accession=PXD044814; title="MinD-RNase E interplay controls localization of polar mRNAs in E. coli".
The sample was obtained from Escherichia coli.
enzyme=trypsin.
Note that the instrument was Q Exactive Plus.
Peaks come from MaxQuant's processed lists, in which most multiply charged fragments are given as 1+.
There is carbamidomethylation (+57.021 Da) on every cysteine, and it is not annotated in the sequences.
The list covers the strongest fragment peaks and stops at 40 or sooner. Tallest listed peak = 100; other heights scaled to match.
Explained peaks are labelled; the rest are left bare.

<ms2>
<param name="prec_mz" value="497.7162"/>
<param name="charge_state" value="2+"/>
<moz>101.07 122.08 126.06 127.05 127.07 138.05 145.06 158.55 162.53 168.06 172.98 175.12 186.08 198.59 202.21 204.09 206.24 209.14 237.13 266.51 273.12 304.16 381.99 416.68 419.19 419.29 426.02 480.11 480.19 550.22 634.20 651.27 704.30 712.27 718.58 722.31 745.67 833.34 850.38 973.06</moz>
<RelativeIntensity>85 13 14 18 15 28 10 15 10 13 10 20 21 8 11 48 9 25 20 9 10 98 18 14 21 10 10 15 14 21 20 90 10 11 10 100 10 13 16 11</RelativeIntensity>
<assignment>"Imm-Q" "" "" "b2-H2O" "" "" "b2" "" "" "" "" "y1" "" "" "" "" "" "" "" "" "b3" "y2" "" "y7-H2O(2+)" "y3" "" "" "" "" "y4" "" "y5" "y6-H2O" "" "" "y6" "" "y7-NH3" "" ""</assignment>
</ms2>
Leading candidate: GSQATMDER
Est. probability: 0.99
Modified residues: none
Chemical formula: C37H63N13O17S
Calculated monoisotopic mass: 993.4186 Da
Error: -0.7 ppm
Matched intensity: 55%
Backbone bonds with an ion: 7 of 8
Organism: Escherichia coli